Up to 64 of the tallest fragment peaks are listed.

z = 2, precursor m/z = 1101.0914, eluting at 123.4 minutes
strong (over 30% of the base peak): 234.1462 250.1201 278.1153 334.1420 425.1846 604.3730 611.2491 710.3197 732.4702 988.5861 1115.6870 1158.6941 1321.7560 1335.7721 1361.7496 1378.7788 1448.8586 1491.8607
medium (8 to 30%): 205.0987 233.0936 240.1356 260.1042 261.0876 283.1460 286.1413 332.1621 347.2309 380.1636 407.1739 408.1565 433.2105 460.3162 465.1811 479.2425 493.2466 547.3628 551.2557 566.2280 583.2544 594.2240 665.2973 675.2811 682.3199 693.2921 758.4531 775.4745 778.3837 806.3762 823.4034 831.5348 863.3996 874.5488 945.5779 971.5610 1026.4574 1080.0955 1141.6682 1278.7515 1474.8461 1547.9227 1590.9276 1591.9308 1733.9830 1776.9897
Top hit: NYFGEVLGYGLNVK(+43.01)GSLLSK (90%)
Chemical formula: C101H157N25O30 | Mass error: +7.0 ppm | Matched intensity: 68% | Precursor neutral mass: 2200.168 Da
Peak assignments:
205.0987 → int. FG
234.1462 → y_2
250.1201 → a_2
260.1042 → b_2-H2O
261.0876 → b_2-NH3
278.1153 → b_2
286.1413 → int. GEV
334.1420 → int. FGE
347.2309 → y_3
407.1739 → b_3-H2O
408.1565 → b_3-NH3
425.1846 → b_3
433.2105 → int. FGEV
460.3162 → y_4
465.1811 → b_4-NH3
583.2544 → a_5
594.2240 → b_5-NH3
604.3730 → y_6
611.2491 → b_5
682.3199 → a_6
693.2921 → b_6-NH3
710.3197 → b_6
775.4745 → y_7
806.3762 → b_7-NH3
823.4034 → b_7
863.3996 → b_8-NH3
874.5488 → y_8
971.5610 → y_9-NH3
988.5861 → y_9
1026.4574 → b_9-NH3
1141.6682 → y_11-NH3
1158.6941 → y_11
1321.7560 → y_12
1361.7496 → y_13-NH3
1378.7788 → y_13
1474.8461 → y_14-NH3
1491.8607 → y_14
1590.9276 → y_15
1591.9308 → y_15+i
1776.9897 → y_17

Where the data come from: The study's record names Ixodes scapularis and Oryctolagus cuniculus. Sample details: extract: urea protein extract, trypsin digest. Digestion of the proteins employed trypsin. Acquired on Q Exactive HF.